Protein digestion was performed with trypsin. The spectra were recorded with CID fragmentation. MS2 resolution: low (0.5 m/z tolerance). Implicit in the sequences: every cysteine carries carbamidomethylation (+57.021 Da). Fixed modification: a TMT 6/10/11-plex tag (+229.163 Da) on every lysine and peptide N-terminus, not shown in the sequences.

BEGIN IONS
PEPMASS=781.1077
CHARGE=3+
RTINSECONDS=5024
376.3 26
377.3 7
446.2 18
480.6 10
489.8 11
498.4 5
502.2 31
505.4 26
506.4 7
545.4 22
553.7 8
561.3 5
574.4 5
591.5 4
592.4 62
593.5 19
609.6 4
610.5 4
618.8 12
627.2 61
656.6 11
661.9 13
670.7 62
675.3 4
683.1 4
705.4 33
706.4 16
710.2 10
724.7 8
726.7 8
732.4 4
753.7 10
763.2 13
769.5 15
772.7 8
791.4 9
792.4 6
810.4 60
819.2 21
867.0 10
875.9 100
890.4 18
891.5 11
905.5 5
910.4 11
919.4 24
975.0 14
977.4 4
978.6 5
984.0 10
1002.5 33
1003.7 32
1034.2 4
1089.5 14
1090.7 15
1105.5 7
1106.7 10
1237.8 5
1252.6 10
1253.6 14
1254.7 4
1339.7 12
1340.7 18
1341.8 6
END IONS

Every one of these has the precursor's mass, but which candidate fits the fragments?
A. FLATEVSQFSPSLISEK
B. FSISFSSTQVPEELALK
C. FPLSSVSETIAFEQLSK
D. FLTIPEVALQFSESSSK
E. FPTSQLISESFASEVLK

The answer is A, FLATEVSQFSPSLISEK. A count of matched b and y ions gives 19 for A, 3 for B, 3 for C, 8 for D and 5 for E.

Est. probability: 99%
Annotation:
- 376.3: y1
- 502.2: y7 2+
- 505.4: y2
- 506.4: y2 isotope
- 545.4: y8 2+
- 553.7: b8 2+
- 561.3: b3
- 574.4: y3-H2O
- 592.4: y3
- 593.5: y3 isotope
- 618.8: y9 2+
- 627.2: b9 2+
- 670.7: b10 2+
- 683.1: y10 2+
- 705.4: y4
- 706.4: y4 isotope
- 726.7: y11 2+
- 791.4: b5
- 819.2: b13 2+
- 875.9: b14 2+
- 890.4: b6
- 891.5: b6 isotope
- 905.5: y6
- 919.4: b15 2+
- 977.4: b7
- 984.0: b16 2+
- 1002.5: y7
- 1089.5: y8
- 1105.5: b8
- 1252.6: b9
- 1339.7: b10